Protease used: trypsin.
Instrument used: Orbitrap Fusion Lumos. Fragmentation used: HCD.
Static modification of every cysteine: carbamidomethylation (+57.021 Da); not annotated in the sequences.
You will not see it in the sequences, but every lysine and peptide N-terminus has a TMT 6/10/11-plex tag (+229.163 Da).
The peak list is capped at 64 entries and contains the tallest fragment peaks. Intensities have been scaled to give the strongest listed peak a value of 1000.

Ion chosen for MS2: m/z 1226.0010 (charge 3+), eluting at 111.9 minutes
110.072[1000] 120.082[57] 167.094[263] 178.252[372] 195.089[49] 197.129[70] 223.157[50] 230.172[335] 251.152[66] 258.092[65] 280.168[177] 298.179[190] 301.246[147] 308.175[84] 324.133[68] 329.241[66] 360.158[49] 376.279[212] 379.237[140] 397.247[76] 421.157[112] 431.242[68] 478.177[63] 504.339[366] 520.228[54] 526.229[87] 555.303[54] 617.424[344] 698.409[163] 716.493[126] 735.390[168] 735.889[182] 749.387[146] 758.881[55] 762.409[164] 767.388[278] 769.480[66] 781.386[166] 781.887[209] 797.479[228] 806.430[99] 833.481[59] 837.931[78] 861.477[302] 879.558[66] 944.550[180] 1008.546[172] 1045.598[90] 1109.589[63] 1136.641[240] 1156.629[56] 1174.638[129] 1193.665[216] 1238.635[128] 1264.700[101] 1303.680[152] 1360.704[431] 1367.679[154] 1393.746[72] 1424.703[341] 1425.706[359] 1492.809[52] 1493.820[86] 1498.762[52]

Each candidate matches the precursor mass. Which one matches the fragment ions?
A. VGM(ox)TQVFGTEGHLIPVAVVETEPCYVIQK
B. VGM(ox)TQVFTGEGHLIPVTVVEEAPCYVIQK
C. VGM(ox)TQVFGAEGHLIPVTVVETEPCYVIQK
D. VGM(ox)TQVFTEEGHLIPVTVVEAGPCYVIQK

D, peptide VGM(ox)TQVFTEEGHLIPVTVVEAGPCYVIQK. Matched b and y ions per candidate: 10 for A, 11 for B, 10 for C and 20 for D.

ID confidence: 99%
Assignments: 110.072 Imm-H | 1360.704 b11-CH4SO | 504.339 y2 | 1425.706 b11 iso1 | 617.424 y3 | 1424.703 b11 | 230.172 cleaved tag | 861.477 b6 | 167.094 GH-CO internal | 1136.641 y7 | 797.479 b6-CH4SO | 1193.665 y8 | 376.279 y1 | 781.887 b12 2+ iso1 | 298.179 PVT internal | 944.550 b7-CH4SO | 280.168 PVT-H2O internal | 1008.546 b7 | 781.386 b12 2+ | 762.409 b5 | 698.409 b5-CH4SO | 1367.679 b10 | 1303.680 b10-CH4SO | 301.246 a1 | 1174.638 b9-CH4SO | 1238.635 b9 | 716.493 y4 | 421.157 PCY internal | 1264.700 y9 | 1045.598 b8-CH4SO | 1493.820 y11 iso1 | 308.175 GHL internal | 837.931 b13 2+ | 397.247 PVTV internal | 1393.746 y10 | 197.129 PV internal | 324.133 EGH internal | 251.152 HL internal | 879.558 y5 | 329.241 b1 | 258.092 PC internal | 1109.589 b8 | 478.177 GPCY internal | 833.481 a6 | 120.082 Imm-F | 520.228 PCYV internal | 1492.809 y11 | 223.157 HL-CO internal | 195.089 GH internal